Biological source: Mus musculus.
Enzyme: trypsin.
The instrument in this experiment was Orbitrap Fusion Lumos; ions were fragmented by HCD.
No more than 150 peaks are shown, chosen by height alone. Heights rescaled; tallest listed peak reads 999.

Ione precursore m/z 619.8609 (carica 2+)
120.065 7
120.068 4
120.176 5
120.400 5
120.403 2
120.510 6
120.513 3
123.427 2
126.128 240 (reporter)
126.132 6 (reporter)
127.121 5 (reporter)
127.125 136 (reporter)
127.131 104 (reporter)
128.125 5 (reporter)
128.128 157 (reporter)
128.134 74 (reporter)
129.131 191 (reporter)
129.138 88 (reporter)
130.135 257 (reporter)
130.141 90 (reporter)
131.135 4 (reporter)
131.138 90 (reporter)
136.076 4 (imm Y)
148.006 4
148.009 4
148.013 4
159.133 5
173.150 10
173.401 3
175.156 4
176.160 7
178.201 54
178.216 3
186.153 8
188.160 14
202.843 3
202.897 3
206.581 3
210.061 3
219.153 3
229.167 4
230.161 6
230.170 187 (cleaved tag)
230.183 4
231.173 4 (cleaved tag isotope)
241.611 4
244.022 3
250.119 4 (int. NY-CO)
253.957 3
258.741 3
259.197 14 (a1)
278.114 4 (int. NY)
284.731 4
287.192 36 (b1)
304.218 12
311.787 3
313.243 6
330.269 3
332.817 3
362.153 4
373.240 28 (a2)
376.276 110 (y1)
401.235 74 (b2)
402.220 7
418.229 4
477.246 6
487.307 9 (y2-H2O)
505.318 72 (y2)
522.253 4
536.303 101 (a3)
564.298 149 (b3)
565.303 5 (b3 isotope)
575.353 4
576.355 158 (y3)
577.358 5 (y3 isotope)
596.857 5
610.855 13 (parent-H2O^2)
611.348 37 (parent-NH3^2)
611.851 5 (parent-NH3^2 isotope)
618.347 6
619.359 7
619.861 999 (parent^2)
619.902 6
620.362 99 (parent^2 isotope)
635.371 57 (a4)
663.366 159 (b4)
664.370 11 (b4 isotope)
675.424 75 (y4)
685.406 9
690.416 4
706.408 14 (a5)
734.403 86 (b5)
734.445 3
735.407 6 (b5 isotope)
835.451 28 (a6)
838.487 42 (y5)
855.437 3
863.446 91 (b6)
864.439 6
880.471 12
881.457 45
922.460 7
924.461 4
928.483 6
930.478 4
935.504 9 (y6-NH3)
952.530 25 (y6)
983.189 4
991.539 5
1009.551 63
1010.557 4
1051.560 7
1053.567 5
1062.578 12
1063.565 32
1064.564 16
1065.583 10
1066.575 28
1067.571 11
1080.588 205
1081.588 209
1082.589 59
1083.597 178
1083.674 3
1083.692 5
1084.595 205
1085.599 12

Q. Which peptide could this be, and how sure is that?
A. [TMT6plex]-GNYVAEK[TMT6plex]
Conf.: 99%